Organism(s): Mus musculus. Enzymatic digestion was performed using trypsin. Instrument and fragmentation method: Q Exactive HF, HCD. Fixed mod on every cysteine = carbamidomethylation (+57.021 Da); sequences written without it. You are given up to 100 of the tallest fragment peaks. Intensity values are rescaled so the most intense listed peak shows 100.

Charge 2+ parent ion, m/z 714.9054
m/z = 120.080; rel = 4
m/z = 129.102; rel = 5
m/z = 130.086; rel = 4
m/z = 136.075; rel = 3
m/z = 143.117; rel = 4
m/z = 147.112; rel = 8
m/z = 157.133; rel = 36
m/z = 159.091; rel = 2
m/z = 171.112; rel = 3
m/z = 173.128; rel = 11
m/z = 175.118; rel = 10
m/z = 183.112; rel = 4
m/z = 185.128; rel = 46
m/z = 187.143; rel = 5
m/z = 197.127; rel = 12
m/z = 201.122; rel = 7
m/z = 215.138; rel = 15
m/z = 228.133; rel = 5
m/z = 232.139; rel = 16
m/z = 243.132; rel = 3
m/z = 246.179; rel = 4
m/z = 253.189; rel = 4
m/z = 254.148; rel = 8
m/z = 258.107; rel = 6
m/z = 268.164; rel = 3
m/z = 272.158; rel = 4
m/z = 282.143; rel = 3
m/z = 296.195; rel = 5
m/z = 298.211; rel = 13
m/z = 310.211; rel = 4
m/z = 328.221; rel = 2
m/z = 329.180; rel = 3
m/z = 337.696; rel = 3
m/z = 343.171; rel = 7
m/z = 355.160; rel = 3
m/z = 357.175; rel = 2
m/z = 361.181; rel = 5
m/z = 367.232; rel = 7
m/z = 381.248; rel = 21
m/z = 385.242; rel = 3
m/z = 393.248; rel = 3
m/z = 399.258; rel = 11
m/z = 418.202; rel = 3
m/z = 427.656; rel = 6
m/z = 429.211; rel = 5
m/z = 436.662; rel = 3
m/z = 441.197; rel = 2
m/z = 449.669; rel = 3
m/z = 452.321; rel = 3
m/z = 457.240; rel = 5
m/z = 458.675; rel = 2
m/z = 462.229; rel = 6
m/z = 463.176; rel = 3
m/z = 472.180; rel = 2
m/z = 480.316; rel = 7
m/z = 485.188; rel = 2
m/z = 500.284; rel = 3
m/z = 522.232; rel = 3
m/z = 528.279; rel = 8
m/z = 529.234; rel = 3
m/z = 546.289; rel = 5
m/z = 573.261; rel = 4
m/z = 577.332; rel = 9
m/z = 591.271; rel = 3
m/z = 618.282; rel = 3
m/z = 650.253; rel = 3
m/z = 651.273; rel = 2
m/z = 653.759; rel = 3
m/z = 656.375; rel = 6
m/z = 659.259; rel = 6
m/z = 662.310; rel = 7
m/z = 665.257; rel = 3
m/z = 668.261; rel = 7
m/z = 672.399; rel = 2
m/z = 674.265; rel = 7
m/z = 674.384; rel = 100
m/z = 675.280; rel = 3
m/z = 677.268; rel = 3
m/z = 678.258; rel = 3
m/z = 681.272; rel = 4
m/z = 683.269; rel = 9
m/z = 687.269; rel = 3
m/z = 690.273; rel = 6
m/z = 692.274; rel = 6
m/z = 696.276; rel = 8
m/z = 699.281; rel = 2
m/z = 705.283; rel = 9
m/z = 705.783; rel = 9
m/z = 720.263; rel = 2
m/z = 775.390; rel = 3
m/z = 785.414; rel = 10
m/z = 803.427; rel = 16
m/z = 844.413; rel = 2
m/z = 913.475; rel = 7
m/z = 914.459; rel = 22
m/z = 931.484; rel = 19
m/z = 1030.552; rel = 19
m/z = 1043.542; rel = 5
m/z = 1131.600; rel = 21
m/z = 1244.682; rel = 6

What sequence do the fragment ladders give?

In neutral form, the 2+ precursor at m/z 714.9054 has a mass of 1427.796 Da.

Series: y; read from: C-terminus; start: water plus a proton (19.018):
y1 147.112: +128.094 = K
y2 246.179: +99.067 = V
y3 393.248: +147.069 = F
y5 577.332: +184.084 = a gap, perhaps P + S
y6 674.384: +97.052 = P
y7 803.427: +129.043 = E
y8 931.484: +128.057 = Q
y9 1030.552: +99.068 = V
y10 1131.600: +101.048 = T
y11 1244.682: +113.082 = L/I
Step from the last y ion to MH+: 184.12 = a gap, perhaps A + L/I

Stepping through the b ions from the N-terminus, beginning from a proton (1.007):
b2 185.128: +184.121 = a gap, perhaps A + L/I
b3 298.211: +113.083 = L/I
b4 399.258: +101.047 = T

Together the steps give {184.121}LTVQEP{184.084}FVK, with each open stretch written as its mass. Mass does not tell L from I, so L stands for either.

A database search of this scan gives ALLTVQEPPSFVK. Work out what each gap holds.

184.121 Da is AL, whose residues add up to 184.121.
184.084 Da is PS, whose residues add up to 184.085.
Calculated mass 1427.802 Da; observed 1427.796 Da.

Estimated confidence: very strong, 99%
Peak identities: y6 at 674.384, b2 at 185.128, a2 at 157.133, y8-NH3 at 914.459, y10 at 1131.600, b4-H2O at 381.248, y8 at 931.484, y9 at 1030.552, y7 at 803.427, int LT at 215.138, b3 at 298.211, int LT-H2O at 197.127, int TV-CO at 173.128, b4 at 399.258, y7-H2O at 785.414, y5 at 577.332, int PPSFV at 528.279, y1 at 147.112, y8-H2O at 913.475, int TV at 201.122, b5-H2O at 480.316, int QE at 258.107, y11 at 1244.682, y6-H2O at 656.375, int VQ at 228.133, int LT-CO at 187.143, y8-H2O²⁺ at 457.240, int PPSF at 429.211, y1-H2O at 129.102, y2 at 246.179, F immonium at 120.080, y1-NH3 at 130.086, int TV-H2O at 183.112, int LLT-H2O at 310.211, y6-NH3²⁺ at 329.180, int PPS at 282.143, y6²⁺ at 337.696, y3 at 393.248, int QEP at 355.160, int VQE at 357.175, int LLT at 328.221